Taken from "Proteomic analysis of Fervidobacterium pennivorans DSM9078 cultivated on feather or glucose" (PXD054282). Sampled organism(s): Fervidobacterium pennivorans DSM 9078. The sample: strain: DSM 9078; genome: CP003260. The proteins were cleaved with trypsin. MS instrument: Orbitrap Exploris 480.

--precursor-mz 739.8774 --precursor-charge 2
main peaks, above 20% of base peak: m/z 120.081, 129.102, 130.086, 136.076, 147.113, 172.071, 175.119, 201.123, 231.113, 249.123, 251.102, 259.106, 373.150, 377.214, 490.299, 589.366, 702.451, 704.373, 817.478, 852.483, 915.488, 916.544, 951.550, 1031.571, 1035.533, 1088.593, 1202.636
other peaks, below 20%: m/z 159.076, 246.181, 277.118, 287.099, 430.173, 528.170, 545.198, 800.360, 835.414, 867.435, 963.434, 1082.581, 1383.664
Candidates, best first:
#1 EFNGDVDIVLTTR - 99%
PTMs: none; Error: -0.7 ppm; Matched intensity: 54%; Source protein: Hydrogenase, Fe-only (Ferpe_0862, H9UBT3); Protein positions: 362-374; Protein's organism: Fervidobacterium pennivorans; Specificity: one end was not made by the enzyme; Order taken from the database: E1-F2
Peaks accounted for: 120.08 is imm F; 172.07 is int(NG); 175.12 is y1; 249.12 is a2; 259.11 is b2-H2O; 277.12 is b2; 287.10 is int(NGD); 373.15 is b3-H2O; 377.21 is y3; 430.17 is b4-H2O; 490.30 is y4; 545.20 is b5-H2O; 589.37 is y5; 702.45 is y6; 817.48 is y7; 916.54 is y8; 1031.57 is y9; 1088.59 is y10; 1202.64 is y11